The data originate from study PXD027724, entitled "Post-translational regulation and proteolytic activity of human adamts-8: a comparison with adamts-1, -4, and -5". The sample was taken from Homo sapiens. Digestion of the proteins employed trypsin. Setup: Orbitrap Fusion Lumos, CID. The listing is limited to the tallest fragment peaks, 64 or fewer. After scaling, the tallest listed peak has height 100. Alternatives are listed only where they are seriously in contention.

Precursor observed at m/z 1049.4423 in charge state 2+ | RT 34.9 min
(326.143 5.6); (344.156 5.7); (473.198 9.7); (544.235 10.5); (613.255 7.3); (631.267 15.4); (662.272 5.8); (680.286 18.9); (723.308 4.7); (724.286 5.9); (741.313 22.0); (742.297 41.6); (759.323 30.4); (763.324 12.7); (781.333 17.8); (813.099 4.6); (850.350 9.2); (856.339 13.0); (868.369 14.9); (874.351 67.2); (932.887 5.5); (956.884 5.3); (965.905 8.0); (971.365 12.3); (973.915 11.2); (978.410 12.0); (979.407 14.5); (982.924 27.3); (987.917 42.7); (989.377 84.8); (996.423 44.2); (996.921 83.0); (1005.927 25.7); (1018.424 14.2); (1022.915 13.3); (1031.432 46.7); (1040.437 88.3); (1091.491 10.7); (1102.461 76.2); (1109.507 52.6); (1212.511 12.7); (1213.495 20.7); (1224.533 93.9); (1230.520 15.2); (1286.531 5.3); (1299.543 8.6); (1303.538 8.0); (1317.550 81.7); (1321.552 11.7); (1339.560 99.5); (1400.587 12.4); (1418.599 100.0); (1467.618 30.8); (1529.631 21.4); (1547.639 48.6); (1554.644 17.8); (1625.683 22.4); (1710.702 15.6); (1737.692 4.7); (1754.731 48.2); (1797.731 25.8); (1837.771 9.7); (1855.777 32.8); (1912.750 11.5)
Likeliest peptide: GKDSYETSQLDDQSAETHS, 99%
Formula: C84H128N24O39; Calculated monoisotopic mass: 2096.8771 Da; Precursor mass error: -3.3 ppm; Explained intensity: 90%; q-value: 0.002; Protein match: Osteopontin (SPP1, P10451); Protein positions: 221-239; Termini: one end was not made by the enzyme
Explained peaks:
(326.143 5.6) [y3-H2O]; (344.156 5.7) [y3]; (473.198 9.7) [y4]; (544.235 10.5) [y5]; (613.255 7.3) [y6-H2O]; (631.267 15.4) [y6]; (662.272 5.8) [b6-H2O]; (680.286 18.9) [b6]; (723.308 4.7) [n/a]; (724.286 5.9) [n/a]; (741.313 22.0) [y7-H2O]; (742.297 41.6) [y7-NH3]; (759.323 30.4) [y7]; (763.324 12.7) [b7-H2O]; (781.333 17.8) [b7]; (813.099 4.6) [n/a]; (850.350 9.2) [b8-H2O]; (856.339 13.0) [y8-H2O]; (868.369 14.9) [b8]; (874.351 67.2) [y8]; (932.887 5.5) [n/a]; (956.884 5.3) [y17(2+)]; (965.905 8.0) [n/a]; (971.365 12.3) [y9-H2O]; (973.915 11.2) [n/a]; (978.410 12.0) [b9-H2O]; (979.407 14.5) [b9-H2O isotope]; (982.924 27.3) [n/a]; (987.917 42.7) [b18-H2O(2+)]; (989.377 84.8) [y9]; (996.423 44.2) [b9]; (996.921 83.0) [b18(2+)]; (1005.927 25.7) [n/a]; (1018.424 14.2) [n/a]; (1022.915 13.3) [n/a]; (1031.432 46.7) [n/a]; (1040.437 88.3) [precursor-H2O(2+)]; (1091.491 10.7) [b10-H2O]; (1102.461 76.2) [y10]; (1109.507 52.6) [b10]; (1212.511 12.7) [y11-H2O]; (1213.495 20.7) [y11-NH3]; (1224.533 93.9) [b11]; (1230.520 15.2) [y11]; (1286.531 5.3) [n/a]; (1299.543 8.6) [y12-H2O]; (1303.538 8.0) [n/a]; (1317.550 81.7) [y12]; (1321.552 11.7) [b12-H2O]; (1339.560 99.5) [b12]; (1400.587 12.4) [y13-H2O]; (1418.599 100.0) [y13]; (1467.618 30.8) [b13]; (1529.631 21.4) [y14-H2O]; (1547.639 48.6) [y14]; (1554.644 17.8) [b14]; (1625.683 22.4) [b15]; (1710.702 15.6) [y15]; (1737.692 4.7) [b16-NH3]; (1754.731 48.2) [b16]; (1797.731 25.8) [y16]; (1837.771 9.7) [b17-H2O]; (1855.777 32.8) [b17]; (1912.750 11.5) [y17]